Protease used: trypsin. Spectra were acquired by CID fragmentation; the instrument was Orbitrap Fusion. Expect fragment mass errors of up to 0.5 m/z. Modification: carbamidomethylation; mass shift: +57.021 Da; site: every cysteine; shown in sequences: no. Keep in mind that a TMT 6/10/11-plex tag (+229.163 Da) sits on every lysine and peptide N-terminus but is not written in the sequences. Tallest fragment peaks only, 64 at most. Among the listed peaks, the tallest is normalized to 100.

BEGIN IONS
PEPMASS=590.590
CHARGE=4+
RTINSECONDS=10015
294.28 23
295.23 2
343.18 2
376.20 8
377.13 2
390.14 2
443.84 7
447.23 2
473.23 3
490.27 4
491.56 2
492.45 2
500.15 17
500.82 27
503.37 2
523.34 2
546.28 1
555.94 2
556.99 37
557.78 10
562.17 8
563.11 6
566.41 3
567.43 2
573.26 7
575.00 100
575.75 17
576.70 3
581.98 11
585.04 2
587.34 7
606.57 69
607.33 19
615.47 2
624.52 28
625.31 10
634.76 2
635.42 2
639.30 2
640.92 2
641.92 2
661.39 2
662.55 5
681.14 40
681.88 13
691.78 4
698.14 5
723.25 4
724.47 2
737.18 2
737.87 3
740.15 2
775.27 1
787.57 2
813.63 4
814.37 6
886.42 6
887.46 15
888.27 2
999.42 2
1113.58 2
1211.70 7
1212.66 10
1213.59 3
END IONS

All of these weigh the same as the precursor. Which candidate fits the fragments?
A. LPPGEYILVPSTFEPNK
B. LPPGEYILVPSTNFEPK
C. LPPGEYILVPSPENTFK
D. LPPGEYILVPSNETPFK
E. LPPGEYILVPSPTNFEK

LPPGEYILVPSTFEPNK, candidate A. Matching the b and y ions to the spectrum gives 13 for A, 11 for B, 11 for C, 11 for D and 10 for E.

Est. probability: 0.99
Matched peaks: y1 376.20, y2 490.27, y3 587.34, y3²⁺ 294.28, y8²⁺ 575.00, y9²⁺ 624.52, y10²⁺ 681.14, b5 723.25, b6 886.42, b8²⁺ 556.99, b9 1211.70, b9²⁺ 606.57, b14²⁺ 887.46, y2-NH3 473.23, y1+i 377.13